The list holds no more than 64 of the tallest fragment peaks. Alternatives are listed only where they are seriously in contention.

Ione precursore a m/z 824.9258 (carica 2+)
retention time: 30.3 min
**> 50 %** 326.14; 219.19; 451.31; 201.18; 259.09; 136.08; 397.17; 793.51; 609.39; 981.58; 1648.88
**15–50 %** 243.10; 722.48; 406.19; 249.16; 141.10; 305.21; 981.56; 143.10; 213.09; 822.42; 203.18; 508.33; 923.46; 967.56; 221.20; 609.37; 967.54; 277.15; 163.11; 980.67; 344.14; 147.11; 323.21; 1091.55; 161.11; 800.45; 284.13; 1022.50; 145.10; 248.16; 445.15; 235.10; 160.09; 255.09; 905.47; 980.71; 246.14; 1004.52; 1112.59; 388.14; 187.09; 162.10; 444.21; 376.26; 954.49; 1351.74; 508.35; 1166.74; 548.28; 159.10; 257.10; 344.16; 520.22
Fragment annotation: 451.31 = y1, 508.33 = y2, 609.39 = y3, 722.48 = y4, 793.51 = y5, 981.58 = y7, 1112.59 = y8, 277.15 = b2, 406.19 = b3, 249.16 = a2, 136.08 = Y immonium
First choice: IYEMMGMALTGK[iTRAQ8plex]
Probability correct: 99%
Modified residues: an iTRAQ 8-plex tag on K12
Chemical formula: C65[13C]7H121N16[15N]O20S3
Calculated monoisotopic mass: 1647.8341 Da
Precursor mass error: +1.8 ppm
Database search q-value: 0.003
Observed mass: 1647.837 Da
Residues whose order the peaks leave open: I1-Y2, G6-M7

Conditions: Organism(s): Arachis hypogaea. Experimental condition: run type: fraction series; material: shell; extract: high-pH reversed-phase peptide fraction; itraq channels: mixed treatment conditions. Digestion was done with trypsin. Instrument for these spectra: TripleTOF 5600.